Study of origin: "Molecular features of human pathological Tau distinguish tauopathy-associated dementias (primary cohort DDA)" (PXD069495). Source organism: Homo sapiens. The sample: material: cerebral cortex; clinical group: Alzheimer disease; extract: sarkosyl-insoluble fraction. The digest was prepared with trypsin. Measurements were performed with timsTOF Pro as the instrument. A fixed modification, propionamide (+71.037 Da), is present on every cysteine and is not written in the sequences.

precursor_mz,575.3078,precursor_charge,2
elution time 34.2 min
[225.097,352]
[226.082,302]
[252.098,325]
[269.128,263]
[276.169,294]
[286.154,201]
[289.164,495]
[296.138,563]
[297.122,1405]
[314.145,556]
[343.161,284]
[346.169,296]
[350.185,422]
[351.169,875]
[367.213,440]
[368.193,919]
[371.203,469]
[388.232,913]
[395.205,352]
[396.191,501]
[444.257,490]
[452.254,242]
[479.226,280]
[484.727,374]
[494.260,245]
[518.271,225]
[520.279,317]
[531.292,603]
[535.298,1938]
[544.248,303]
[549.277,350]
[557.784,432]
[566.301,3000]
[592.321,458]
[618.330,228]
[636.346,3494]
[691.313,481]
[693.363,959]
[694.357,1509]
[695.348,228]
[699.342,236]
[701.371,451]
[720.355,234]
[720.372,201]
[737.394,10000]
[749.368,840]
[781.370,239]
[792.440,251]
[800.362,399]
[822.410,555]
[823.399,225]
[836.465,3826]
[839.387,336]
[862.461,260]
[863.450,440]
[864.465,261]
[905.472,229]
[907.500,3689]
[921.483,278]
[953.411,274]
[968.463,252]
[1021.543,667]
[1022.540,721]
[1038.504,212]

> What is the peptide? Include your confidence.
QNAVTTFVNR
Estimated probability: 0.99

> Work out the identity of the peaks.
- 225.097: b(2)-18
- 226.082: b(2)-17
- 286.154: a(3)
- 289.164: y(2)
- 296.138: b(3)-18
- 297.122: b(3)-17
- 314.145: b(3)
- 371.203: y(3)-17
- 388.232: y(3)
- 395.205: b(4)-18
- 396.191: b(4)-17
- 518.271: y(4)-17
- 535.298: y(4)
- 566.301: p-18(2+)
- 618.330: y(5)-18
- 636.346: y(5)
- 720.372: y(6)-17
- 737.394: y(6)
- 836.465: y(7)
- 907.500: y(8)
- 1021.543: y(9)
- 1022.540: y(9)+i

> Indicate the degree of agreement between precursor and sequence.
+6.3 ppm, based on a calculated m/z of 575.3042.

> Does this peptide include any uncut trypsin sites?
The peptide contains none.

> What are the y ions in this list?
y2, y3, y4, y5, y6, y7, y8 and y9.